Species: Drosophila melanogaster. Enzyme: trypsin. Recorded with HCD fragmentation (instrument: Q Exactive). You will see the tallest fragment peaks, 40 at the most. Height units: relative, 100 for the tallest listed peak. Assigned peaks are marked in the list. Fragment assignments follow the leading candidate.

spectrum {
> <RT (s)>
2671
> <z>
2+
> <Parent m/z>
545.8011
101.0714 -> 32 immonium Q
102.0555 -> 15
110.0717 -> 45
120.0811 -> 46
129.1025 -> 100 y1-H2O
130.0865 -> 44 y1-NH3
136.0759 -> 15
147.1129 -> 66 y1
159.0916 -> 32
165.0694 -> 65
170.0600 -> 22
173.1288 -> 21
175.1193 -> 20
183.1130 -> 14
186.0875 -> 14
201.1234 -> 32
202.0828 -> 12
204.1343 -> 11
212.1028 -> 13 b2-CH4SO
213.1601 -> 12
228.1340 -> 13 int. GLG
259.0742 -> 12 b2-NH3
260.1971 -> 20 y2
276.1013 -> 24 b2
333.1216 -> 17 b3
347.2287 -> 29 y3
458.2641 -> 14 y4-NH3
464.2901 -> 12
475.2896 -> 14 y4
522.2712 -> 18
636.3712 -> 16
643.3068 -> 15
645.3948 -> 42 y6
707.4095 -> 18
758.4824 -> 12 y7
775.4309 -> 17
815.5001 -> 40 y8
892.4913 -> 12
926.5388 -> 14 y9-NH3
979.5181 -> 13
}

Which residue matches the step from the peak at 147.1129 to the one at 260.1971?
The step is 113.0842; leucine or isoleucine (L/I) has residue mass 113.0841 and matches it.

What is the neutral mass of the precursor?
It is 1089.588 Da, since (m/z − 1.00728) × 2 gives that value.

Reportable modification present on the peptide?
Yes. To report: oxidation on M1.

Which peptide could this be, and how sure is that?
M(ox)QGLGLQSLK, confident

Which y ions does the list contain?
y1, y2, y3, y4, y6, y7 and y8.